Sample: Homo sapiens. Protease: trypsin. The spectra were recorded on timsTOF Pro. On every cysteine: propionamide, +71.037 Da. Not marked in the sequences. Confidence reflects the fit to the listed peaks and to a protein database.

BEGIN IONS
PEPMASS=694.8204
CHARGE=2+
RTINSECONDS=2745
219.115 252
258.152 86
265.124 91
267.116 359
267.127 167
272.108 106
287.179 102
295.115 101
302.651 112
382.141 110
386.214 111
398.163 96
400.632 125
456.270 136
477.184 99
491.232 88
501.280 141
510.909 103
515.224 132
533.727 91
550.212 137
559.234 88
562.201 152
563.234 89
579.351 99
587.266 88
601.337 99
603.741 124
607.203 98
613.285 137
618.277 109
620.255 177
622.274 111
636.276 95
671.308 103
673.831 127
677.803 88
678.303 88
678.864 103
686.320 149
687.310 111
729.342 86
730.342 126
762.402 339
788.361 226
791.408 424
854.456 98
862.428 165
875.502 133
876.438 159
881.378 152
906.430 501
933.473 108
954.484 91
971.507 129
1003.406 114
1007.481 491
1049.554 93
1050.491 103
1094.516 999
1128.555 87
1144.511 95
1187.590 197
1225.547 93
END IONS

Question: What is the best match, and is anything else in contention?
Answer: YMSTDCESILR, firm, 99%

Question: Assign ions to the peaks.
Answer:
1094.516 y9
906.430 y7
1007.481 y8
791.408 y6
267.116 a2
613.285 y10 2+
382.141 b3
295.115 b2
1225.547 y10

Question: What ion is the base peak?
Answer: m/z: 1094.516 | Ion: y9 | Description: the last 9 residues (STDCESILR), charge 1+